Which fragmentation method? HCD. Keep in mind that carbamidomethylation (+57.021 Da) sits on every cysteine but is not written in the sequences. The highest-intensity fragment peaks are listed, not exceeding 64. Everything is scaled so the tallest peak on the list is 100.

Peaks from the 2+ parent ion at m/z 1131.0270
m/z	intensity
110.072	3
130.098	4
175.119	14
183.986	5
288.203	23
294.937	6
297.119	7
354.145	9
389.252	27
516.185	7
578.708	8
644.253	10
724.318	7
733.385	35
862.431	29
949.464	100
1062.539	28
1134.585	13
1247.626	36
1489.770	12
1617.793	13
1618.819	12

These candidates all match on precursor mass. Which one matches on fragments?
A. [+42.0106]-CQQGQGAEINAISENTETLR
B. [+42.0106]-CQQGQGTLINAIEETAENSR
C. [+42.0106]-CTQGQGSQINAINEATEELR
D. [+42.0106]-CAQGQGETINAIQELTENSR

Candidate A. b and y ions matched to peaks: 12 for A, 4 for B, 2 for C and 3 for D.

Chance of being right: 0.99
Assigned peaks: 175.119: y(1) | 288.203: y(2) | 389.252: y(3) | 516.185: b(4) | 644.253: b(5) | 733.385: y(6) | 862.431: y(7) | 949.464: y(8) | 1062.539: y(9) | 1247.626: y(11) | 1489.770: y(13) | 1617.793: y(15)